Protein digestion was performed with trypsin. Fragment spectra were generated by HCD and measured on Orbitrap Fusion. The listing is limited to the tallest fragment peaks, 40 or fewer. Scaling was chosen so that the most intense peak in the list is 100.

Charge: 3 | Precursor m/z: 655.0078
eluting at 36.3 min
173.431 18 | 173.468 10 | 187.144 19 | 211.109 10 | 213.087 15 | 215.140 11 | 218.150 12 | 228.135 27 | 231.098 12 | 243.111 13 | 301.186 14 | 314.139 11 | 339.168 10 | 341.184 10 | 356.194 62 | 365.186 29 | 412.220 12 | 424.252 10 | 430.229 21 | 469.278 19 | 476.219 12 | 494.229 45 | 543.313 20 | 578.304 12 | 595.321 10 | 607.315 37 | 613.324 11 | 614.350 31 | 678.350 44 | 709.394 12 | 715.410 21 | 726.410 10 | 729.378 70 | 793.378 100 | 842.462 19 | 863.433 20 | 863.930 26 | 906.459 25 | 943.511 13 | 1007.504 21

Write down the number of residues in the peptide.
Residue count: 18.

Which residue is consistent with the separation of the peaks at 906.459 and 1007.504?
The gap comes to 101.045. The residue that fits is threonine (T), residue mass 101.048.

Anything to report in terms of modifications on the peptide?
Yes, list oxidation on M16.

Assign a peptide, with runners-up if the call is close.
#1 LNQIGSLTETLDAIEM[+15.9949]AK - 99%

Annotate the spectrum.
187.14 LT-CO internal | 211.11 b2-NH3 | 213.09 TE-H2O internal | 215.14 LT internal | 218.15 y2 | 228.14 b2 | 231.10 TE internal | 243.11 NQ internal | 301.19 y3-CH4SO | 339.17 b3-NH3 | 356.19 b3 | 365.19 y3 | 430.23 y4-CH4SO | 469.28 b4 | 476.22 y4-H2O | 494.23 y4 | 543.31 y5-CH4SO | 595.32 b6-H2O | 607.32 y5 | 614.35 y6-CH4SO | 678.35 y6 | 709.39 b7-NH3 | 726.41 b7 | 729.38 y7-CH4SO | 793.38 y7 | 842.46 y8-CH4SO | 906.46 y8 | 943.51 y9-CH4SO | 1007.50 y9

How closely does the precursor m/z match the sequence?
The theoretical m/z is 655.0066, which gives an error of +1.8 ppm.

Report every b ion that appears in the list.
b2, b3, b4 and b7.

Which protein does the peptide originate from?
Enolase (eno, Q8RI55), residues 344 to 361.

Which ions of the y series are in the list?
y2, y3, y4, y5, y6, y7, y8 and y9.